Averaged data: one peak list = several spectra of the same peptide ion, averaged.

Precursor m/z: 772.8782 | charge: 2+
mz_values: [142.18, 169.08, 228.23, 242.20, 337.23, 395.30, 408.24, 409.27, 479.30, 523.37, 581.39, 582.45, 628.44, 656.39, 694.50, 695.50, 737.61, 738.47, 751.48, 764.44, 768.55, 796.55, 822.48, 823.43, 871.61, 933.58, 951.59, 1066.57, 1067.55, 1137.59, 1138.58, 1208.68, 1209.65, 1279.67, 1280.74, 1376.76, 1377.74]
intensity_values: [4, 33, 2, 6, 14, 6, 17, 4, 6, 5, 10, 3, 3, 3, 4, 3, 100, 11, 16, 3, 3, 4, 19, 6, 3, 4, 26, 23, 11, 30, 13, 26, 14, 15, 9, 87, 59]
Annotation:
m/z 737.61: y(14)^2+
m/z 1376.76: y(13)
m/z 1377.74: y(13) M+1
m/z 169.08: b(2)
m/z 1137.59: y(10)
m/z 1208.68: y(11)
m/z 951.59: y(8)
m/z 1066.57: y(9)
m/z 822.48: y(7)
m/z 408.24: b(5)
m/z 751.48: y(6)
m/z 1279.67: y(12)
m/z 1209.65: y(11) M+1
m/z 337.23: b(4)
m/z 1138.58: y(10) M+1
m/z 1067.55: y(9) M+1
m/z 581.39: y(4)
m/z 1280.74: y(12) M+1
m/z 395.30: y(3)
m/z 479.30: b(6)
m/z 933.58: y(8)-H2O
m/z 409.27: b(5) M+1
m/z 694.50: y(5)
m/z 582.45: y(4) M+1
Suggested sequence: APPAAADEAGLWYGR [99%]
PTMs: none
Theoretical neutral mass: 1543.7419 Da
Share of listed intensity explained: 91%
Backbone bonds with an ion: 12 of 14
Order taken from the database: Y13-R15

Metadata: Sample: Zea mays. Frag. method: HCD. MS2 resolution: low (0.5 m/z tolerance).